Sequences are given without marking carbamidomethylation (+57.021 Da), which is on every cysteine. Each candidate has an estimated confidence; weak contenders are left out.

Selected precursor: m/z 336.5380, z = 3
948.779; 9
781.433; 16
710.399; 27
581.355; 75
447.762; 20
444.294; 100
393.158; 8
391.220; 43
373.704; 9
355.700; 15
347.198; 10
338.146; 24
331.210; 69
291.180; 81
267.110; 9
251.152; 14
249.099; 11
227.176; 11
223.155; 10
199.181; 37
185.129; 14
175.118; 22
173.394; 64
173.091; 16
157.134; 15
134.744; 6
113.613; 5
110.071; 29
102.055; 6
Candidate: LLAEHLGVR
Estimated probability: 0.99
Mods: none
Formula: C45H78N14O12
Monoisotopic mass: 1006.5924 Da
Precursor error: -0.2 ppm
Bond coverage: 7 of 8
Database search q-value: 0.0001
Protein: NAD dependent epimerase/dehydratase family protein (FEAC_21240, A0A0D8FSM1)
Position in protein: 78-86
Organism: Ferrimicrobium acidiphilum
Stretches of unproven order: G7-V8
Interpreted peaks:
| m/z | ion |
|---|---|
| 175.118 | y1 +R |
| 331.210 | y3 +GV |
| 444.294 | y4 +L |
| 581.355 | y5 +H |
| 291.180 | y5++ |
| 710.399 | y6 +E |
| 355.700 | y6++ |
| 781.433 | y7 +A |
| 391.220 | y7++ |
| 447.762 | y8++ +L |
| 227.176 | b2 +LL |
| 199.181 | a2 |
| 157.134 | LA-CO internal |
| 185.129 | LA internal |
| 223.155 | HL-CO internal |
| 249.099 | EH-H2O internal |
| 251.152 | HL internal |
| 267.110 | EH internal |
| 338.146 | AEH internal |
| 102.055 | imm(E) |
| 110.071 | imm(H) |

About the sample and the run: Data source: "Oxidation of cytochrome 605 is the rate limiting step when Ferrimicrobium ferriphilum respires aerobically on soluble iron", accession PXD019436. Sampled organism(s): Ferrimicrobium acidiphilum DSM 19497. Experimental condition: run type: fraction series; strain: DSM 19497; material: cells; fraction: basic reverse phase fraction 12. Digested with trypsin. How were the spectra acquired? On Orbitrap Fusion, using HCD.